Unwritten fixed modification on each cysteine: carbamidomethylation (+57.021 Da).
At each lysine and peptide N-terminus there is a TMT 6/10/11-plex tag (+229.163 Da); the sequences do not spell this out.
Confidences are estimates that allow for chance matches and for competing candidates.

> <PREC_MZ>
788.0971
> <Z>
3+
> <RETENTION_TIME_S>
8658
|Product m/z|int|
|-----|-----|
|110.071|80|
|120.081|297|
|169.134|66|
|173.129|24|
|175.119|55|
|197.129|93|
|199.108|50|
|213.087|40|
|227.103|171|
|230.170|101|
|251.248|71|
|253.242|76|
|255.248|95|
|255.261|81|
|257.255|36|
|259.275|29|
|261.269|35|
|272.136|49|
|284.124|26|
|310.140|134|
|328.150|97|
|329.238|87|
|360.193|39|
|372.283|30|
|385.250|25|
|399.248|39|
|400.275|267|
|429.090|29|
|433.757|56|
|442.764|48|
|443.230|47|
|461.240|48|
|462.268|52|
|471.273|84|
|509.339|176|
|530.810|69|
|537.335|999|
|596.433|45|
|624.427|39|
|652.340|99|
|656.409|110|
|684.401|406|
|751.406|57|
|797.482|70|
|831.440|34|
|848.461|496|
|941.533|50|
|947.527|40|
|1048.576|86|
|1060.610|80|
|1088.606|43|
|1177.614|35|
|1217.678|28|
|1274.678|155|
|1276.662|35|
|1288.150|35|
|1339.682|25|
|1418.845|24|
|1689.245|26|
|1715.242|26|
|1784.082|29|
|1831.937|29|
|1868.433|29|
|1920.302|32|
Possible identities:
1) VAHFLSGFPETVPVYTVNR: near certain, 99%
Modifications: only the fixed ones | Calculated monoisotopic mass: 2361.2684 Da | Error: +0.5 ppm | Intensity explained: 82% | Bond coverage: 15 of 18 | Protein match: Acetyl-CoA acyltransferase 1 (A0A3Q2CLQ9) | Taxon: Cyprinodon variegatus | Precursor neutral mass: 2361.269 Da
Fragment ions: 175.119 y(1) | 652.340 y(5) | 751.406 y(6) | 848.461 y(7) | 947.527 y(8) | 1048.576 y(9) | 1177.614 y(10) | 1274.678 y(11) | 329.238 b(1) | 400.275 b(2) | 537.335 b(3) | 684.401 b(4) | 797.482 b(5) | 399.248 b(5)(2+) | 442.764 b(6)(2+) | 941.533 b(7) | 471.273 b(7)(2+) | 1088.606 b(8) | 272.136 y(2)-NH3 | 831.440 y(7)-NH3 | 433.757 b(6)-H2O(2+) | 462.268 b(7)-H2O(2+) | 372.283 a(2) | 509.339 a(3) | 656.409 a(4) | 1060.610 a(8) | 169.134 internal VP-CO | 197.129 internal VP | 199.108 internal PE-CO | 227.103 internal PE | 310.140 internal PET-H2O | 328.150 internal PET | 360.193 internal PVY | 461.240 internal PVYT | 110.071 imm. H | 120.081 imm. F | 230.170 cleaved tag

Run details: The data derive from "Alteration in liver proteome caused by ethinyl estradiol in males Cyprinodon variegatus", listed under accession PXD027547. The sample originates from Cyprinodon variegatus. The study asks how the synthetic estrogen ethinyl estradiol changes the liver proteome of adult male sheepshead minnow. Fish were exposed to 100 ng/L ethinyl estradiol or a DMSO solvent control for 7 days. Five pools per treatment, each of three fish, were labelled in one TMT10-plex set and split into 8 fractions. Recorded for this sample: run type: fraction series; material: liver; sex: male; TMT mix: 5 ethinyl estradiol 100 ng/L pools and 5 solvent control (DMSO) pools; time: 7 days exposure. The proteins had been digested by trypsin. Instrument of acquisition: LTQ Orbitrap Elite.